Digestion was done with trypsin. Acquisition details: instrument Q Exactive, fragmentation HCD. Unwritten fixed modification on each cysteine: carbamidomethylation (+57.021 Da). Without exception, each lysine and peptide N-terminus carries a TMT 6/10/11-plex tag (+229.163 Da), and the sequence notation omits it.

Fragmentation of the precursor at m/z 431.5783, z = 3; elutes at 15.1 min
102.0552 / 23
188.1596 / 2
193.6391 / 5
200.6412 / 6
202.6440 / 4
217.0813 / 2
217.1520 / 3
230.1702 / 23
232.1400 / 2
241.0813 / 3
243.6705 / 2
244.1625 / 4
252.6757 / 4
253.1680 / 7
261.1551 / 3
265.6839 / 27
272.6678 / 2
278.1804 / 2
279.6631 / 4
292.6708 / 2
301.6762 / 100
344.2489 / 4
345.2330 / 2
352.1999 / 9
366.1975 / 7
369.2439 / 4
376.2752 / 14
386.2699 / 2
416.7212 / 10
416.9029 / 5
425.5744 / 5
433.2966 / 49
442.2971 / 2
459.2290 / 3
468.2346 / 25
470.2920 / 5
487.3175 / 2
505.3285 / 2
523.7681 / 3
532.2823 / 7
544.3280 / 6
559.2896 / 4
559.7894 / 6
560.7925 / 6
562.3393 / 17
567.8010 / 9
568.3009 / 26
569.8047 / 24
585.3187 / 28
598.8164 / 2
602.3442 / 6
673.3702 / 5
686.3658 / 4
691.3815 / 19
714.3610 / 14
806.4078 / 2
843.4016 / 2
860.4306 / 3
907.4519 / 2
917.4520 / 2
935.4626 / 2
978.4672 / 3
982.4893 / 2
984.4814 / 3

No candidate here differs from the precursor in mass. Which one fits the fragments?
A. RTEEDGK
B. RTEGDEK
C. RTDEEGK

C
Matches (b and y ions) = 12 for A, 10 for B and 17 for C.

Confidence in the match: 99%
Annotation: imm(E) 102.0552, b1^2 193.6391, TD internal 217.0813, y2^2 217.1520, intact tag 230.1702, b2^2 244.1625, y3-H2O^2 272.6678, b3-H2O^2 292.6708, b3^2 301.6762, b4^2 366.1975, y1 376.2752, b1 386.2699, p-H2O^3 425.5744, y2 433.2966, b6^2 459.2290, b2-NH3 470.2920, b2 487.3175, y3-H2O 544.3280, y3 562.3393, b3-NH3 585.3187, b3 602.3442, y4-H2O 673.3702, y4 691.3815, b4-NH3 714.3610, y5 806.4078, b5-NH3 843.4016, b5 860.4306, y6 907.4519, b6 917.4520